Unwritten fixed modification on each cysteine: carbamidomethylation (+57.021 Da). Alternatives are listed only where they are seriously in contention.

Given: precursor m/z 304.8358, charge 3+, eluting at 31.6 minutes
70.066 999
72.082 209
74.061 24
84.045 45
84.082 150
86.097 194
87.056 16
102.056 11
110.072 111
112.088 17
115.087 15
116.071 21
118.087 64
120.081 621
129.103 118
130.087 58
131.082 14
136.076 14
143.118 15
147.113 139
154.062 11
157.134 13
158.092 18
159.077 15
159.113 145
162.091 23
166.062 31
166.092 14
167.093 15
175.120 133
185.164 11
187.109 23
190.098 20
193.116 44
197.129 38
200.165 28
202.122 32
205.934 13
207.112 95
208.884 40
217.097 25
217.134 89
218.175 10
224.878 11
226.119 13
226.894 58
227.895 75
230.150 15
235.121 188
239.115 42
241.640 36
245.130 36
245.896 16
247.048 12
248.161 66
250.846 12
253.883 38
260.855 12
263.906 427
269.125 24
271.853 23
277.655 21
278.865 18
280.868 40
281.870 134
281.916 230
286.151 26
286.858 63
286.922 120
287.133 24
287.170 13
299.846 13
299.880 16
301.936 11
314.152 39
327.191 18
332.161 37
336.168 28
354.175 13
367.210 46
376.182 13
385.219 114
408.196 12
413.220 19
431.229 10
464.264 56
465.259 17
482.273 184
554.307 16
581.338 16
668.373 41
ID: PFSVPHTK (99%)
Chemical formula: C43H65N11O11 | Intensity explained: 60% | Bonds covered: 6 of 7 | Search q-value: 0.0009 | Species: Homo sapiens | Neutral mass: 911.486 Da | Stretches of unproven order: P1-F2
Assignments:
70.066 immonium P
120.081 immonium F
72.082 immonium V
235.121 internal PH
482.273 y4
84.082 immonium K-NH3
159.113 internal SV-CO
147.113 y1
129.103 y1-H2O
385.219 y3
110.072 immonium H
217.134 a2
248.161 y2
130.087 y1-NH3
464.264 y4-H2O
367.210 y3-H2O
193.116 y3++
239.115 internal HT
668.373 y6
314.152 b3-H2O
197.129 internal VP
332.161 b3
241.640 y4++
245.130 b2
336.168 internal PHT
74.061 y1++
187.109 internal SV
116.071 y2-NH3++
413.220 b4-H2O
581.338 y5
230.150 y2-H2O
431.229 b4

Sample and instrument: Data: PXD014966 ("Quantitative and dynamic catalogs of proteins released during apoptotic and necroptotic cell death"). This one is from Homo sapiens. Experimental condition: time: 7 h; method: label-free. Proteins were subjected to digestion with trypsin. Note that fragmentation was by HCD.